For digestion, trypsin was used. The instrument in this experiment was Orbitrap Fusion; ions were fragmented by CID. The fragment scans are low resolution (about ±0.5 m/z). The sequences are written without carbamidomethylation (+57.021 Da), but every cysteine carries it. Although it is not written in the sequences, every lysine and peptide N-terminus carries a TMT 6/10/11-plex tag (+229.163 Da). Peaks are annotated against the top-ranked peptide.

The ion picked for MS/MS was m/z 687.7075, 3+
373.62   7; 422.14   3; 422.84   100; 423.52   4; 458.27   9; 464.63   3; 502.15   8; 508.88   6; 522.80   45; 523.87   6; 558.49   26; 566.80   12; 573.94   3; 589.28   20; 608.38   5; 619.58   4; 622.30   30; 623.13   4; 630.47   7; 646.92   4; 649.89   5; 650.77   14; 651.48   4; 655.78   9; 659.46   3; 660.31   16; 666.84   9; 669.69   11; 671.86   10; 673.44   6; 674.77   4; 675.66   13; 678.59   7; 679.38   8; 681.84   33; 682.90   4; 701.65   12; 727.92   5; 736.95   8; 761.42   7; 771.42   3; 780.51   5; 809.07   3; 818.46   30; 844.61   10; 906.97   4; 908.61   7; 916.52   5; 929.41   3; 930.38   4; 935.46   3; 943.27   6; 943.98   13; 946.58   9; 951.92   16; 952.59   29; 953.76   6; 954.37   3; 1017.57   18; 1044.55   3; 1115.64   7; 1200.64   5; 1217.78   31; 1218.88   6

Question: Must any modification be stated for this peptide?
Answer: None.

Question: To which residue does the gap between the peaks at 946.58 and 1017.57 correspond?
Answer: That is a gap of 70.99, so it matches alanine (A) (residue mass 71.04).

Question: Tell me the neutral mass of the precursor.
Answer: 2060.101 Da = 3 × (m/z − 1.00728).

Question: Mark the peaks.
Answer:
  589.28 y6
  660.31 y7 +A
  761.42 y8 +T
  818.46 y9 +G
  946.58 y10 +Q
  1017.57 y11 +A
  573.94 y12++ +E
  1217.78 y13 +A
  666.84 y14++ +D
  422.84 b4++
  458.27 b5++ +A
  1044.55 b6 +E
  522.80 b6++
  1115.64 b7 +A
  558.49 b7++
  622.30 b8++ +Q
  650.77 b9++ +G
  736.95 b11++ +TA
  780.51 b12++ +S
  809.07 b13++ +G
  908.61 b15++ +AQ
  943.98 b16++ +A
  630.47 a2
  701.65 b10++ or a3
  844.61 b4 or b14++
  681.84 precursor-H2O+++
  1218.88 y13 isotope

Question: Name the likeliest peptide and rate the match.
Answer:
1. AKADAEAQGTASGAQAR (confidence 0.99)

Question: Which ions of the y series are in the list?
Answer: y6, y7, y8, y9, y10, y11, y12, y13 and y14.

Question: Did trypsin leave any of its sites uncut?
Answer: 1 found, after K2.

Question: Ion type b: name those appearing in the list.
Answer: b4, b5, b6, b7, b8, b9, b11, b12, b13, b15 and b16.